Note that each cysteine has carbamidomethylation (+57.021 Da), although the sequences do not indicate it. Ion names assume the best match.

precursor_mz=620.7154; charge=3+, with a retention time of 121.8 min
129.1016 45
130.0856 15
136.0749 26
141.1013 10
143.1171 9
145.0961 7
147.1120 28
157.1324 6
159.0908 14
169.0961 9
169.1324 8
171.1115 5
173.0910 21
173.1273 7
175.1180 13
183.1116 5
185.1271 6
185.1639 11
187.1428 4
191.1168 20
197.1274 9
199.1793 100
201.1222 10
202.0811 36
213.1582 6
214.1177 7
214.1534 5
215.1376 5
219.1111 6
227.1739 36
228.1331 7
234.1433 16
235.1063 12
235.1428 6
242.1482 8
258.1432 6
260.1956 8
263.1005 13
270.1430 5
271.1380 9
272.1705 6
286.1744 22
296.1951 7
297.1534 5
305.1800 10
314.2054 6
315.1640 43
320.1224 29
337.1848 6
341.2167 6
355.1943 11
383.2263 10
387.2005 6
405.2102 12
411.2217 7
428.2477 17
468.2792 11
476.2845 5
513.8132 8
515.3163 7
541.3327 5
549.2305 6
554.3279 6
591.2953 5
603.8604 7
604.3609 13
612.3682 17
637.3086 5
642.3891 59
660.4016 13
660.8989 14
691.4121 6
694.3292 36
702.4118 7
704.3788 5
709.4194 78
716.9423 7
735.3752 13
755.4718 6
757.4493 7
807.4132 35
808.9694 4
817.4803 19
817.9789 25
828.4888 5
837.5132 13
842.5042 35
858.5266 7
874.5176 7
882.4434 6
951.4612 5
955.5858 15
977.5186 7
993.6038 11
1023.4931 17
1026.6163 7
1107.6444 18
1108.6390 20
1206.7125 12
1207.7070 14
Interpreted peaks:
y1: 147.11
y2: 234.14
y3: 305.18
y5: 515.32
y6: 612.37
y7: 709.42
y8: 837.51
y10: 993.60
y11: 1107.64
y11(2+): 554.33
y12: 1206.71
y12(2+): 603.86
y13(2+): 660.40
y14(2+): 716.94
y16(2+): 817.48
b2: 227.17
b3: 314.21
b4: 428.25
b5: 541.33
y1-18: 129.10
y1-17: 130.09
y4-17(2+): 201.12
y7-18: 691.41
y16-17(2+): 808.97
b3-18: 296.20
b4-17: 411.22
a2: 199.18
VNG internal: 271.14
LSN-18 internal: 297.15
LSN internal: 315.16
NLL internal: 341.22
PPPLA internal: 476.28
y13(2+) isotope: 660.90
y16(2+) isotope: 817.98
y11 isotope: 1108.64
y12 isotope: 1207.71
Match: LLSNLLVNGVKPPPLASK [confident, 99%]
Chemical formula: C86H150N22O23; Theoretical neutral mass: 1859.1244 Da; Precursor mass error: -0.0 ppm; Cleavages seen: 14 of 17; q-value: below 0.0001; Protein's organism: Sparus aurata; Order not fixed by the main ion series: G9-V10, P14-L15

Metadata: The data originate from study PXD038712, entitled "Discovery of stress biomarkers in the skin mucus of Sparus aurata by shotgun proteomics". Sample species: Sparus aurata. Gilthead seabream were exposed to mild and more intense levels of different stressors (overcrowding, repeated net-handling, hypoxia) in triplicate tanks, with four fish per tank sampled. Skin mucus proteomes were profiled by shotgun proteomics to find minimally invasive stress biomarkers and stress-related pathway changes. Recorded for this sample: material: skin mucus; treatment: hypoxia. Protease: trypsin. The data come from Q Exactive.